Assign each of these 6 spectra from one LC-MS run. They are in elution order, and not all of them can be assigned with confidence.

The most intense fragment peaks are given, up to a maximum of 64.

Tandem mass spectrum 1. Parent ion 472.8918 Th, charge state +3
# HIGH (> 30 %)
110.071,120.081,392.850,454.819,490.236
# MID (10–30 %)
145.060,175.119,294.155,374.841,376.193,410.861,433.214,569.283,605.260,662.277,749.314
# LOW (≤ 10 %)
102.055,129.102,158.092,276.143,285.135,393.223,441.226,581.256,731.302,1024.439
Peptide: VGVHFQSGDGGSNR 99%
Ions assigned:
- 110.071: H immonium
- 120.081: F immonium
- 129.102: a2
- 145.060: internal-SG
- 158.092: y1-NH3
- 175.119: y1
- 285.135: internal-HF
- 294.155: internal-GVH
- 376.193: y3
- 393.223: b4
- 433.214: y4
- 441.226: internal-GVHF
- 490.236: y5
- 581.256: y11++
- 605.260: y6
- 662.277: y7
- 731.302: y8-H2O
- 749.314: y8
- 1024.439: y10

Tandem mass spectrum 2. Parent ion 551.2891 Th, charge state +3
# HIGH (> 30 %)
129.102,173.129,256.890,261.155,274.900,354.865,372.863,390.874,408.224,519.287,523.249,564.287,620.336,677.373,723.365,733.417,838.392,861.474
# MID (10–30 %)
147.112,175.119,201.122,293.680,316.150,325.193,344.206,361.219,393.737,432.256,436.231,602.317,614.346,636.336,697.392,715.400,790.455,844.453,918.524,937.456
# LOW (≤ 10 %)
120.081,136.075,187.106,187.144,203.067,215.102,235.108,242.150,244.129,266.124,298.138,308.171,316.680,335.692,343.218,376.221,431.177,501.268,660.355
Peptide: KKDEITVDSLDFNK 99%
Ions assigned:
- 120.081: F immonium
- 129.102: b2++
- 147.112: y1
- 244.129: y2-NH3
- 261.155: y2
- 298.138: internal-TVD-H2O
- 316.150: internal-TVD
- 408.224: y3
- 431.177: internal-DSLD
- 501.268: b4
- 523.249: y4
- 614.346: b5
- 636.336: y5
- 697.392: b6-H2O
- 715.400: b6
- 723.365: y6
- 838.392: y7
- 937.456: y8

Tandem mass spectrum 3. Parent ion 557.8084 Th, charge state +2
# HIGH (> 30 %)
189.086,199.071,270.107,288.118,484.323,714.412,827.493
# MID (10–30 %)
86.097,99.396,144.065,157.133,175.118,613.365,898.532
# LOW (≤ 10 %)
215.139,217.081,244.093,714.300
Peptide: DTALTEPVIR 99%
Ions assigned:
- 86.097: L/I immonium
- 175.118: y1
- 189.086: a2
- 199.071: b2-H2O
- 215.139: internal-LT
- 217.081: b2
- 270.107: b3-H2O
- 288.118: b3
- 484.323: y4
- 613.365: y5
- 714.412: y6
- 827.493: y7
- 898.532: y8

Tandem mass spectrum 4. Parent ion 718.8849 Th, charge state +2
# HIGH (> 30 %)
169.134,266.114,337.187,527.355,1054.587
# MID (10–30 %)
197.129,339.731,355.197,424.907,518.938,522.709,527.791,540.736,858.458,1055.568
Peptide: EGPVPVSEDPVAIK 60%; other 40%
Ions assigned:
- 169.134: internal-PV-CO
- 197.129: internal-PV
- 266.114: b3-H2O
- 527.355: y5
- 527.791: y10++
- 858.458: y8
- 1054.587: y10

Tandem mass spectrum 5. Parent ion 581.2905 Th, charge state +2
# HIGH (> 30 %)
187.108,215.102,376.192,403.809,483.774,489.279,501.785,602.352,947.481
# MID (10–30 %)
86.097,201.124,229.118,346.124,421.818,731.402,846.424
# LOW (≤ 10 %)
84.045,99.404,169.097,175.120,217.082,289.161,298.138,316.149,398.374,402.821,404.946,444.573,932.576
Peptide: DVTDEILSGGR 99%
Ions assigned:
- 84.045: E-H2O immonium
- 86.097: L/I immonium
- 175.120: y1
- 187.108: a2
- 201.124: internal-VT
- 215.102: b2
- 217.082: internal-TD
- 289.161: y3
- 298.138: b3-H2O
- 316.149: b3
- 346.124: internal-TDE
- 376.192: y4
- 489.279: y5
- 602.352: y6
- 731.402: y7
- 846.424: y8
- 947.481: y9

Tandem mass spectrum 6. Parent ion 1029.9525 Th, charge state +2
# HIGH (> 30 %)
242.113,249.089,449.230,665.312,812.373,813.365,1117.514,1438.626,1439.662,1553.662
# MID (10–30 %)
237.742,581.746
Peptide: SATM[+15.9949]VDSSFGTFFSETGSGK 90%
Ions assigned:
- 242.113: b3-H2O
- 249.089: internal-TM[+15.9949]
- 449.230: y5
- 665.312: y7
- 812.373: y8
- 1117.514: y11
- 1438.626: y14
- 1553.662: y15

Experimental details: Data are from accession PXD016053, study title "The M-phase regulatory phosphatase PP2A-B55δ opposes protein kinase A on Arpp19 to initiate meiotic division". This one is from Xenopus laevis. Peptides were produced with trypsin as the protease. Acquisition instrument: Q Exactive Plus.